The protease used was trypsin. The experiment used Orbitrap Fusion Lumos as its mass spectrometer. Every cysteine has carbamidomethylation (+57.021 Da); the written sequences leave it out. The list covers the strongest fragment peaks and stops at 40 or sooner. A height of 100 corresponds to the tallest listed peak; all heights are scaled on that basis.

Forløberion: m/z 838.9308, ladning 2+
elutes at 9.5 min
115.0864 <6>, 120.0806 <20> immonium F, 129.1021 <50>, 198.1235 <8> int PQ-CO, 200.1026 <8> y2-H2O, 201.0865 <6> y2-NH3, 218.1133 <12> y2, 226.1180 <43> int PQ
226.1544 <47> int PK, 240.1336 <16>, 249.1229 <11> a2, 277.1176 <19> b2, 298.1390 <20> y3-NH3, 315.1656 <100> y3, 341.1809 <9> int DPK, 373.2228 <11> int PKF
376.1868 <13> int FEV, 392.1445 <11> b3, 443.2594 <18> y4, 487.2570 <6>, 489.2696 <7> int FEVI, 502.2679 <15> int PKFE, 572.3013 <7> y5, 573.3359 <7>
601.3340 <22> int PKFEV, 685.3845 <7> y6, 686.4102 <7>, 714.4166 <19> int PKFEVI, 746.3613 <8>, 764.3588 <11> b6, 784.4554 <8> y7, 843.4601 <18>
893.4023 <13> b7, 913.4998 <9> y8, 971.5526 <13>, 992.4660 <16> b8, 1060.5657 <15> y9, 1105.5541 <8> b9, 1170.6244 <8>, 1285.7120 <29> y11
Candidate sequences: {"FEDPKFEVIEKPQA": 0.99}
Formula: C78H117N17O24
Monoisotopic mass: 1675.8457 Da
Error: +0.8 ppm
Intensity explained: 80%
Bond coverage: 10 of 13
Neutral mass: 1675.847 Da